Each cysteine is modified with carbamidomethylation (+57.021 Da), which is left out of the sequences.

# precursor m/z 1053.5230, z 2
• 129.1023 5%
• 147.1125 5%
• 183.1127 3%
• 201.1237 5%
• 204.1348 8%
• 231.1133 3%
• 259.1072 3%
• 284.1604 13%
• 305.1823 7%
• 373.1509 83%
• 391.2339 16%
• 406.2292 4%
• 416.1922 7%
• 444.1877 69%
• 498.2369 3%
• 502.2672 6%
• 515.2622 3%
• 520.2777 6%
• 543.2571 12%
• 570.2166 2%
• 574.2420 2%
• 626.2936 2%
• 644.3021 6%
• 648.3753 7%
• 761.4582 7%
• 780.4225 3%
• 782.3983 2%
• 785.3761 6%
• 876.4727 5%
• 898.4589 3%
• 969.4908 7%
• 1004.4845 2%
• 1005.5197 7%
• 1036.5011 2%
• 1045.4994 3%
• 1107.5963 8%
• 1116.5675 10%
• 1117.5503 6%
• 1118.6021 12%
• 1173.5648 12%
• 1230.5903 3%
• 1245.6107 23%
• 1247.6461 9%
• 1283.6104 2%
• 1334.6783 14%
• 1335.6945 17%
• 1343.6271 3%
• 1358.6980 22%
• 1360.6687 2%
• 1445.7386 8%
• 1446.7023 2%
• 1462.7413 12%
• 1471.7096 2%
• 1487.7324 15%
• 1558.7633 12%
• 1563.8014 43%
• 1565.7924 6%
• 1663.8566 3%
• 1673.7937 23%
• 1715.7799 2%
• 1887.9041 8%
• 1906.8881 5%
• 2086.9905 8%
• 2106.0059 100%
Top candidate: [-17.0265]-QFNAVTQSELEDLKEPFK (firm)
Modifications: cyclisation to pyroglutamate on the N-terminus; Elemental formula: C95H144N22O32; Monoisotopic mass: 2105.0317 Da; Precursor error: -0.1 ppm; Explained intensity: 51%; Backbone bonds with an ion: 15 of 17; Observed mass: 2105.031 Da
Annotation: {"y1-18": 129.1023, "y1": 147.1125, "internal VT-18": 183.1127, "internal VT": 201.1237, "a2": 231.1133, "b2": 259.1072, "b3": 373.1509, "y3": 391.2339, "a4": 416.1922, "b4": 444.1877, "y4-18": 502.2672, "a5": 515.2622, "y4": 520.2777, "b5": 543.2571, "b6-18": 626.2936, "b6": 644.3021, "y5": 648.3753, "y6": 761.4582, "y13^2": 782.3983, "b14-17^2": 785.3761, "y7": 876.4727, "y8": 1005.5197, "y9": 1118.6021, "y10": 1247.6461, "y11": 1334.6783, "y12-17": 1445.7386, "y12": 1462.7413, "y13": 1563.8014, "b15": 1715.7799}

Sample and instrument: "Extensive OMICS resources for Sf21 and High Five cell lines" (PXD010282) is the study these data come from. Organisms in this study: Spodoptera frugiperda and Trichoplusia ni. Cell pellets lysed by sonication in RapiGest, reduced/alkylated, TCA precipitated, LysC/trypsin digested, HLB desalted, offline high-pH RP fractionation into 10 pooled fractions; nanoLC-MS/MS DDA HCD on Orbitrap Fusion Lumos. Digested with trypsin. Multiply charged fragments may be listed at their singly charged m/z, since the data were charge-deconvoluted.